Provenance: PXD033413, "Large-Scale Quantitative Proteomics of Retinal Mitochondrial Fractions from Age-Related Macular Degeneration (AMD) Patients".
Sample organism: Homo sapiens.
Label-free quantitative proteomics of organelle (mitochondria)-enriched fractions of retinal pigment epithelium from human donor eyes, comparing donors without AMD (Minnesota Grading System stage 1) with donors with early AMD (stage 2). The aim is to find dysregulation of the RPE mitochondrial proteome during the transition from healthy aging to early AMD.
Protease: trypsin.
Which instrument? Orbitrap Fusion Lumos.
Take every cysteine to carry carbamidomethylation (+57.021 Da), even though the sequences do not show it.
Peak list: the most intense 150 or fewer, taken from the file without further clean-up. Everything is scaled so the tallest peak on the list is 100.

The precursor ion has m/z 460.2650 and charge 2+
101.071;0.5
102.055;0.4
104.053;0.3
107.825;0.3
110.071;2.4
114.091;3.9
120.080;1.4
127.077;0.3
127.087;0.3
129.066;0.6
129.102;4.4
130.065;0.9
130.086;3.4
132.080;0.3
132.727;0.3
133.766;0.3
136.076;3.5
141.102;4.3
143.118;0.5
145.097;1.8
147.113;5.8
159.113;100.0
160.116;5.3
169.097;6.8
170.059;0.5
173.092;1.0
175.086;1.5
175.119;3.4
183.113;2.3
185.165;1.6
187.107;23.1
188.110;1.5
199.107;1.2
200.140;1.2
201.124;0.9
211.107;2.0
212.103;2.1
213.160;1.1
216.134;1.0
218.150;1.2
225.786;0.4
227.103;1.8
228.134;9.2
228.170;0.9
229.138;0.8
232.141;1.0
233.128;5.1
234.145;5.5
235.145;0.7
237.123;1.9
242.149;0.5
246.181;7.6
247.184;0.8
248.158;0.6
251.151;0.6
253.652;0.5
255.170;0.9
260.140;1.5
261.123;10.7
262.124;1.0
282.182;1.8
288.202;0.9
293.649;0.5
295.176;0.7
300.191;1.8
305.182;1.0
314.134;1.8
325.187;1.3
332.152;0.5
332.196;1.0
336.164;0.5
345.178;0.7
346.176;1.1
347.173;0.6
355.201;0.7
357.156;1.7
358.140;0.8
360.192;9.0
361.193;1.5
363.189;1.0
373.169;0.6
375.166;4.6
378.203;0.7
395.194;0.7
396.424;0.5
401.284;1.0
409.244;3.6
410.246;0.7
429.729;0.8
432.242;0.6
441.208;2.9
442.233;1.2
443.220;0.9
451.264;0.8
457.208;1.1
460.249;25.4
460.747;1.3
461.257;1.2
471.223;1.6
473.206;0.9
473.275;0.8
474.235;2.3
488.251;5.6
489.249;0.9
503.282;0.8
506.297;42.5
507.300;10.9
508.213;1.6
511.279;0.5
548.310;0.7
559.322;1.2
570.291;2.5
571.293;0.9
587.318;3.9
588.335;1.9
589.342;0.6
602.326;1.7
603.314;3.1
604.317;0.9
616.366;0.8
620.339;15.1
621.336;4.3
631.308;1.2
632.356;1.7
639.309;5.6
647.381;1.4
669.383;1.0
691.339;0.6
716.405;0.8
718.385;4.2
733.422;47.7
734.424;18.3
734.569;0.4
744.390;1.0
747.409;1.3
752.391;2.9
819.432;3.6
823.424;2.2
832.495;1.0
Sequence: SVLNPYVK - 0.99
Calculated mass: 918.5175 Da; Error: -2.2 ppm; Backbone bonds with an ion: 7 of 7; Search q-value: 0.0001; Protein match: ATP synthase peripheral stalk subunit OSCP, mitochondrial (ATP5PO, P48047); Residues: 77-84; Order not shown by the fragments: none
Fragment assignments:
y1	147.11
y2	246.18
y3	409.24
y4	506.30
y4^2+	253.65
y5	620.34
y6	733.42
y7	832.50
b2	187.11
b3	300.19
y1-H2O	129.10
y1-NH3	130.09
y2-H2O	228.17
y5-NH3	603.31
b2-H2O	169.10
b3-H2O	282.18
a2	159.11
prec-H2O^2+	451.26
internal-VL-CO	185.17
internal-LN-CO	200.14
internal-NP	212.10
internal-VL	213.16
internal-LN	228.13
internal-PY-CO	233.13
internal-PY	261.12
internal-LNP	325.19
internal-PYV	360.19
internal-NPY	375.17
internal-NPYV	474.24
internal-LNPY	488.25
imm. Y	136.08
a2 isotope	160.12
b2 isotope	188.11
internal-LN isotope	229.14
y2 isotope	247.18
internal-PY isotope	262.12
internal-PYV isotope	361.19
y3 isotope	410.25
y4 isotope	507.30
y5-NH3 isotope	604.32
y6 isotope	734.42